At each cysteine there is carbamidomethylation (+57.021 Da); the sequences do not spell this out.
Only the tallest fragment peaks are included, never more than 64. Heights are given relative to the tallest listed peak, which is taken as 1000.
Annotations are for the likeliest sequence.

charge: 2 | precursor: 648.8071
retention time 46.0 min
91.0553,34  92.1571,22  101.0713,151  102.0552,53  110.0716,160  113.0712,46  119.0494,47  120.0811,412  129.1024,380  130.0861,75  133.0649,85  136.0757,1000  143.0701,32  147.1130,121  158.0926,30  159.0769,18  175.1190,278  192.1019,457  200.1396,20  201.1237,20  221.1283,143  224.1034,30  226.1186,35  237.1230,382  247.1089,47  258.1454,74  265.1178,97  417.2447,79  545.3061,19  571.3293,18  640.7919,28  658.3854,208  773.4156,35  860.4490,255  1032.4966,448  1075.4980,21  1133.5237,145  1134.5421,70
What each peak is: 175.1190 y1+ +R, 417.2447 y3+ +LE, 545.3061 y4+ +Q, 658.3854 y5+ +L, 773.4156 y6+ +D, 860.4490 y7+ +S, 1032.4966 y9+ +GD, 265.1178 b2+ +YT, 158.0926 y1-NH3+, 247.1089 b2-H2O+, 237.1230 a2+, 159.0769 internal TG, 101.0713 immonium Q, 102.0552 immonium E, 136.0757 immonium Y
Top candidate: YTGDSDLQLER
ID confidence: near certain, 99%
Chemical formula: C54H85N15O22
Monoisotopic mass: 1295.5994 Da
Mass error: +0.2 ppm
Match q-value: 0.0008
Order taken from the database: Y1-T2, G3-D4, L9-E10

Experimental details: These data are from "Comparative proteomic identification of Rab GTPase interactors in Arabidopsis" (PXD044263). This sample is of Arabidopsis thaliana origin. Experimental condition: strain: Col-0; material: roots; treatment: naphthyl acetic acid; dose: 5 µM; time: 3 days after treatment (17 days growth); medium: 0.3x Murashige and Skoog, 1% sucrose, liquid; extract: anti-GFP co-immunoprecipitation of crosslinked microsomes. Protein cleavage by trypsin. Acquisition was done on Q Exactive.